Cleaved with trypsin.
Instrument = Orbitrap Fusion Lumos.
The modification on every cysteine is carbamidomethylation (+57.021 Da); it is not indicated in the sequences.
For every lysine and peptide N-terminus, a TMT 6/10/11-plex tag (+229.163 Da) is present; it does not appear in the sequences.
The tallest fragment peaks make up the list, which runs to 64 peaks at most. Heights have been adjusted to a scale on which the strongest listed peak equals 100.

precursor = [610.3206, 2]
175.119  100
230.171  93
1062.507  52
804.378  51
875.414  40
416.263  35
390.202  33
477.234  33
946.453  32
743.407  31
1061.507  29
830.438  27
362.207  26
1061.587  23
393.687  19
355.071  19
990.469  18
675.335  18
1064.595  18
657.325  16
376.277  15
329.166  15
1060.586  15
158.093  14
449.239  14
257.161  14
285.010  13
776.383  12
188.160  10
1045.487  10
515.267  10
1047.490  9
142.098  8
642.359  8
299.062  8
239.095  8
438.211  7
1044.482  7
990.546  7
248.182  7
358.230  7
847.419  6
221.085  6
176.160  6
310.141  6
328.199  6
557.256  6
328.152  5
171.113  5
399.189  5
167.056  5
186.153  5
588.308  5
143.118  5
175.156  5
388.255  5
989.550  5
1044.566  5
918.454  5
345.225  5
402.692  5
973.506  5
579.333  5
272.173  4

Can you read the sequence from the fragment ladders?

The neutral mass calculated from the precursor m/z 610.3206 and charge 2+ is 1218.627 Da.

y series, read from the C-terminus, starting from water plus a proton (19.018):
y1 175.119: +156.101 = R
y3 345.225: +170.106 = possibly A + V, or G + L/I (order not shown)
y4 416.263: +71.038 = A
y? 743.407: +327.144 = a stretch that the mass alone does not identify
y? 830.438: +87.031 = S
Beyond the last y ion, up to the whole peptide (MH+): 389.20 = C(+57.02) with the terminal +229.16

From the N-terminus, the b series, with one proton (1.007) as its origin:
b1 390.202: +389.195 = C(+57.02) with the terminal +229.16
b2 477.234: +87.032 = S
b4 675.335: +198.101 = possibly P + T (order not shown)
b5 804.378: +129.043 = E
b6 875.414: +71.036 = A
b7 946.453: +71.039 = A
Going from the last b ion to the whole peptide (MH+ minus water): 255.17 = possibly R + V (order not shown)

From b 946.453, y 175.119 and the neutral mass: 99.07 = V

What the steps support is CS<gap 198.101>EAAVR; they leave the rest open.

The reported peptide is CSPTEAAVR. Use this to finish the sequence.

- PT: calculated 198.100, observed 198.101
Total: 1218.623 Da calculated, 1218.627 Da from the precursor.

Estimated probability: 99%
Fragment matches: 143.118 is AV-CO internal, 158.093 is y1-NH3, 171.113 is AV internal, 175.119 is y1, 230.171 is whole tag, 257.161 is y2-NH3, 310.141 is PTE-H2O internal, 328.152 is PTE internal, 328.199 is y3-NH3, 345.225 is y3, 362.207 is a1, 390.202 is b1, 399.189 is PTEA internal, 416.263 is y4, 449.239 is a2, 477.234 is b2, 657.325 is b4-H2O, 675.335 is b4, 743.407 is y7, 776.383 is a5, 804.378 is b5, 830.438 is y8, 847.419 is a6, 875.414 is b6, 918.454 is a7, 946.453 is b7